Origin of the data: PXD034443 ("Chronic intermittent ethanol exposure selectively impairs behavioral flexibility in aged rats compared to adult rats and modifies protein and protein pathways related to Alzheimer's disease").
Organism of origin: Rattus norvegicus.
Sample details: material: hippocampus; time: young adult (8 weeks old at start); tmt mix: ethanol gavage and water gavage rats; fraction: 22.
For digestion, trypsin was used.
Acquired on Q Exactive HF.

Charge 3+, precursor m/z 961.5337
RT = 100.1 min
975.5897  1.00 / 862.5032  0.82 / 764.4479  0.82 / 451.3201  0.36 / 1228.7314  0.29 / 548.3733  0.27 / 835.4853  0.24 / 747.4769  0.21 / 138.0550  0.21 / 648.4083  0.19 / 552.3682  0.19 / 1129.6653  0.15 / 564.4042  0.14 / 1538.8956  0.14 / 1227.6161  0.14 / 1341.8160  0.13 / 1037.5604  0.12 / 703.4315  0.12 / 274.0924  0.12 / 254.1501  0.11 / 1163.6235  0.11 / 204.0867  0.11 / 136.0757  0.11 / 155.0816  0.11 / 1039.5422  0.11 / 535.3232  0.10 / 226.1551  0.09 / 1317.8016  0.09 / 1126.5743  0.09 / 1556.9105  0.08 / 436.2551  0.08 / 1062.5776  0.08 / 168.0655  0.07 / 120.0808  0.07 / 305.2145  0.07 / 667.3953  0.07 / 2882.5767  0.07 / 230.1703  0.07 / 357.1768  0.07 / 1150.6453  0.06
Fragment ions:
  451.3201 y1+ +K(tmtpro)
  552.3682 y2+ +T
  667.3953 y3+ +D
  764.4479 y4+ +P
  835.4853 y5+ +A
  1039.5422 y7+ +GM(ox)
  1126.5743 y8+ +S
  1227.6161 y9+ +T
  436.2551 b1+ +(tmtpro)-M
  535.3232 b2+ +V
  648.4083 b3+ +L
  747.4769 b4+ +V
  862.5032 b5+ +D
  975.5897 b6+ +L
  1129.6653 b8+ +PG
  1228.7314 b9+ +V
  1341.8160 b10+ +I
  1556.9105 b12+ +NT
  1062.5776 y8-CH4SO+
  1163.6235 y9-CH4SO+
  1538.8956 b12-H2O+
  2882.5767 precursor+
  155.0816 int PG
  254.1501 int PGV
  305.2145 whole tag
Candidates, best first: {"(tmtpro)-MVLVDLPGVINTVTSGM(ox)APDTK(tmtpro)": 0.99}
Formula: C114[13C]14H218N26[15N]4O39S2
Monoisotopic mass: 2881.5790 Da
Bond coverage: 18 of 21
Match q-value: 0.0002
Source protein: Dynamin-like GTPase OPA1, mitochondrial (Opa1, Q2TA68)
Observed mass: 2881.579 Da